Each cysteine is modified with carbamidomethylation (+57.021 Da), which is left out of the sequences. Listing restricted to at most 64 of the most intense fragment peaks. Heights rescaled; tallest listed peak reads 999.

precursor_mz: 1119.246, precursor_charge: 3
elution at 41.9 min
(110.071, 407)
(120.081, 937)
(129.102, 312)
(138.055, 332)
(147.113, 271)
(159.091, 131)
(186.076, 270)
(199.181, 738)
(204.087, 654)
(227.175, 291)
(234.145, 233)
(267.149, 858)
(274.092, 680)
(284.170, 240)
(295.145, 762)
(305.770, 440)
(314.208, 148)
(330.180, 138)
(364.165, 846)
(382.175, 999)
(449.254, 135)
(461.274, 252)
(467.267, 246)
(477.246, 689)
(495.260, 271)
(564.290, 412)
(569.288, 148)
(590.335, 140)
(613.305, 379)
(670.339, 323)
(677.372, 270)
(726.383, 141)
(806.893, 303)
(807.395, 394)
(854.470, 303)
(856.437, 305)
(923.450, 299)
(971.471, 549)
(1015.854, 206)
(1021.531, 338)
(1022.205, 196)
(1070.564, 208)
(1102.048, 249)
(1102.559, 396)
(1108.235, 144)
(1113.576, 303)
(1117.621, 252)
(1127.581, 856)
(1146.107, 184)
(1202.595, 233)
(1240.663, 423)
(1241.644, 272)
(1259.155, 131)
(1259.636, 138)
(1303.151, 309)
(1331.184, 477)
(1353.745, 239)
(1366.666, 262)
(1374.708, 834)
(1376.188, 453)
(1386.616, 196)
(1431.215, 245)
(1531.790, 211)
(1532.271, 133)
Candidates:
- FFSLLSGSLNSHGLELNADILGTDKINSGAHK [high]
Monoisotopic mass: 3354.7208 Da
Bond coverage: 16 of 31
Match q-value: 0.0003
Protein match: Apolipoprotein B-100 (APOB, P04114)
Location: 1611-1642
Measured neutral mass: 3354.716 Da
Stretches of unproven order: G7-S8, N10-D19, T23-D24, N27-A30
Peaks accounted for: {"immonium H": 110.071, "immonium F": 120.081, "y1-H2O+": 129.102, "y1+": 147.113, "internal LL-CO": 199.181, "internal LL": 227.175, "a2+": 267.149, "y2+": 284.170, "b2+": 295.145, "internal SLL": 314.208, "b3-H2O+": 364.165, "b3+": 382.175, "internal FSLL": 461.274, "a4+": 467.267, "b4-H2O+": 477.246, "b4+": 495.260, "y11++": 564.290, "b5-H2O+": 590.335, "y6+": 613.305, "y13++": 677.372, "y7+": 726.383, "y8+": 854.470, "y10+": 1070.564, "parent-NH3+++": 1113.576, "y11+": 1127.581, "y23++": 1202.595, "y12+": 1240.663, "y24++": 1259.155, "y26++": 1331.184, "y13+": 1353.745, "y27++": 1374.708, "y28++": 1431.215}

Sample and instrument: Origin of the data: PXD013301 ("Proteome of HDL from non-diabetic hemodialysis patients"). The specimen is from Homo sapiens. The study characterises the protein composition of HDL particles isolated from plasma of non-diabetic hemodialysis patients and compares it with HDL from healthy potential kidney donors. Label-free quantification identifies HDL proteins that are more or less abundant in hemodialysis patients. Sample details: material: HDL from plasma; clinical group: hemodialysis, non-diabetic. Protease for the digest: trypsin. The mass spectrometer used for acquisition was Q Exactive.